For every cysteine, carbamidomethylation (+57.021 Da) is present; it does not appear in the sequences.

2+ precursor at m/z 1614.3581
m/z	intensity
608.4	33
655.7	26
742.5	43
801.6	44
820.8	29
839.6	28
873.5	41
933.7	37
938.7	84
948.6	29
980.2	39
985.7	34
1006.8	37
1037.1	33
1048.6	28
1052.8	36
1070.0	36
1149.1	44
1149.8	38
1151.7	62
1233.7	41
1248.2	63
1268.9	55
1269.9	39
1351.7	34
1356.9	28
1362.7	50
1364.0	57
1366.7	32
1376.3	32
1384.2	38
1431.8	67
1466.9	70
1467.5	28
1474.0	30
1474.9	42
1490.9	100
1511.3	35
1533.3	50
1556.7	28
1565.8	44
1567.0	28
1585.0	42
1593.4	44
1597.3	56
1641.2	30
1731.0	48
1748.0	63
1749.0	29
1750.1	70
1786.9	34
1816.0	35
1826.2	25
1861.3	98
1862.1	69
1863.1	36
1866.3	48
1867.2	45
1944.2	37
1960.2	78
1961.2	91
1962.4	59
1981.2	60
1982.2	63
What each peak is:
948.6 y8
1362.7 y12
1490.9 y13 +Q
1748.0 y15 +EK
1861.3 y16 +L
1960.2 y17 +V
1466.9 y27^2
1268.9 b13
1866.3 b18
1981.2 b19 +D
1151.7 b12-18
1269.9 b13 isotope
1749.0 y15 isotope
1862.1 y16 isotope
1867.2 b18 isotope
1961.2 y17 isotope
1982.2 b19 isotope
Possible sequences:
#1 VPVATGSLTELTVVLEKQDVTVEQVNEAMK: highly likely
Mods: none
Chemical formula: C140H239N35O49S
Monoisotopic mass: 3226.7007 Da
Precursor mass error: +0.3 ppm
Share of listed intensity explained: 36%
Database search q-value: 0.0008
Order taken from the database: V1-V3, A4-V13, E16-K17, V20-V22, E23-K30

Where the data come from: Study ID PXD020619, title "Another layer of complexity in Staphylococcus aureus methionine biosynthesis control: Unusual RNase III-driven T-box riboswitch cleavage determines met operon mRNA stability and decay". The biological material was derived from Staphylococcus aureus subsp. aureus str. Newman. Conditions of this sample: strain: Newman; material: cells; medium: chemically defined medium without methionine; treatment: methionine addition after methionine deprivation; dose: 10 mM methionine. enzyme=trypsin. Fragment masses are of low resolution, good to about 0.5 m/z.